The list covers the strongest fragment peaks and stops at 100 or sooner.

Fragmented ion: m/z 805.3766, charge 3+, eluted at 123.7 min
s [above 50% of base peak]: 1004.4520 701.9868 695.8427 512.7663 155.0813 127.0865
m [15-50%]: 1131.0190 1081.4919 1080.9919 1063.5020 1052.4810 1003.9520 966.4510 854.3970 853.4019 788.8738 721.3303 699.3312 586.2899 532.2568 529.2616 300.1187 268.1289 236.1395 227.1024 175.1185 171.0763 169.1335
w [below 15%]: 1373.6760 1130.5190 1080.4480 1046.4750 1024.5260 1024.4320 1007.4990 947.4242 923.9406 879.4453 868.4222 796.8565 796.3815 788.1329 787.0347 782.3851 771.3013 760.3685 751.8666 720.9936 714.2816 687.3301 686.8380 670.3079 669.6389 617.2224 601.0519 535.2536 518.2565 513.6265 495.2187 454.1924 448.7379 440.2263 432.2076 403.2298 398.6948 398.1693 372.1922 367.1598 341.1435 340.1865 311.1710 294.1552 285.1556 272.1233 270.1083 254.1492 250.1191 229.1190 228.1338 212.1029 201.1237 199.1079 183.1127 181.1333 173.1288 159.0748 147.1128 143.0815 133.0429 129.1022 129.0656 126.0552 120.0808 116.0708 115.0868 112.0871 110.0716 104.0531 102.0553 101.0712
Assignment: GPVGPP(ox)GEMGEPGPDGAPGRP(ox)GSPGR
Probability: 35%
Other contenders: GPVGPP(ox)GEMGEPGPDGAPGRPGSP(ox)GR (confidence 35%)
The site of the modification is ambiguous.
Peak identities (top candidate): {"y1": 175.12, "y6": 586.29, "y9^2": 448.74, "y11": 1024.53, "y11^2": 512.77, "y15^2": 695.84, "y16^2": 760.37, "y17^2": 788.87, "y18^2": 854.40, "y20^2": 947.42, "y21^2": 1003.95, "y22^2": 1052.48, "y23^2": 1080.99, "y23^3": 720.99, "y24^2": 1130.52, "b2": 155.08, "b3": 254.15, "b4": 311.17, "b11": 1024.43, "y8-NH3": 782.39, "y9-NH3": 879.45, "y9-NH3^2": 440.23, "y11-NH3": 1007.50, "y15-H2O^2": 686.84, "y15-NH3^2": 687.33, "b3-H2O": 236.14, "a2": 127.09, "int(GA-CO)": 101.07, "int(GA)": 129.07, "int(P(ox)G-CO)": 143.08, "int(P(ox)G)": 171.08, "int(EP-CO)": 199.11, "int(EP)": 227.10, "int(GPP(ox))": 268.13, "int(GPD)": 270.11, "int(P(ox)GE)": 300.12, "int(GEPG)": 341.14, "int(PGPD)": 367.16, "int(PGPDGA)": 495.22, "int(P(ox)GEMGE)": 617.22, "imm(E)": 102.06, "imm(M)": 104.05, "imm(R-NH3)": 112.09, "y23^3 13C": 721.33, "y21^2 13C": 1004.45, "y23^2 13C": 1081.49, "y24^2 13C": 1131.02}

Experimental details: Source organism: Brugia malayi. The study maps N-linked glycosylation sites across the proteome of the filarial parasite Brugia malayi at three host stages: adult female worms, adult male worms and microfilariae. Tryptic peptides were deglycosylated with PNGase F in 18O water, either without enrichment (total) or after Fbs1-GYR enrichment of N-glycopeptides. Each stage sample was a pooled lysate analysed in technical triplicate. Experimental condition: material: whole worms; time: adult male; treatment: PNGase F deglycosylation in 18O water; extract: total tryptic peptides (no enrichment). Protease for the digest: trypsin. Instrument: Q Exactive.